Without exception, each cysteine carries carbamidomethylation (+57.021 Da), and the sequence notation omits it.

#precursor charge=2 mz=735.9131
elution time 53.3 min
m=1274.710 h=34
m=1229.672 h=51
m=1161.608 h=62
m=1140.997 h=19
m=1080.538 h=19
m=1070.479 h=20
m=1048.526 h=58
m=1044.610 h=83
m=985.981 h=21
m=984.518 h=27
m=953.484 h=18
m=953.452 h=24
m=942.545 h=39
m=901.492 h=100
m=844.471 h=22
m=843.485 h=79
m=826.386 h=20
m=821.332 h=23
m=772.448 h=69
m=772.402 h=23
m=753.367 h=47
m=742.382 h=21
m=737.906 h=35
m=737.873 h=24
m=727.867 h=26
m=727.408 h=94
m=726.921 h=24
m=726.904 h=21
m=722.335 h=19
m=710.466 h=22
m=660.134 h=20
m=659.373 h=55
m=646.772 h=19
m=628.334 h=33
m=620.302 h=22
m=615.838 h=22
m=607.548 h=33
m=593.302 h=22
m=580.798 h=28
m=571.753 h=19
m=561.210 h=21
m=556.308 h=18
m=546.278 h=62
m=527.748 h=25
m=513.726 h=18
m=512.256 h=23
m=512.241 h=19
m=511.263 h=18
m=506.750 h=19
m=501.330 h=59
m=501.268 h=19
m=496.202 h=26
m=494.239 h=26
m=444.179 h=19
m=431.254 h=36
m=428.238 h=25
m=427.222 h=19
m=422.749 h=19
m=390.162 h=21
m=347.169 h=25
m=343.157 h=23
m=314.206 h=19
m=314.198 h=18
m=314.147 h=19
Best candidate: QIWTVNEVLIQK
ID confidence: 99%
Formula: C68H111N17O19
Error: -8.5 ppm
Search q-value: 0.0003
Order not shown by the fragments: Q1-I2, W3-T4, E7-V8, L9-K12
Fragment matches: 727.41 p-NH3++, 843.49 y7, 501.33 y4, 1229.67 y10, 942.55 y8, 628.33 b5, 726.92 p-H2O++, 343.16 internal VNE, 512.26 b4-NH3, 742.38 b6, 511.26 b4-H2O, 953.48 b8-NH3

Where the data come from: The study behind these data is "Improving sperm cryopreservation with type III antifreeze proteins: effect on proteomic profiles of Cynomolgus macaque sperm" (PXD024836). Conditions of this sample: organism: Macaca fascicularis; material: sperm. Cleavage enzyme: trypsin. Spectra were acquired on timsTOF Pro.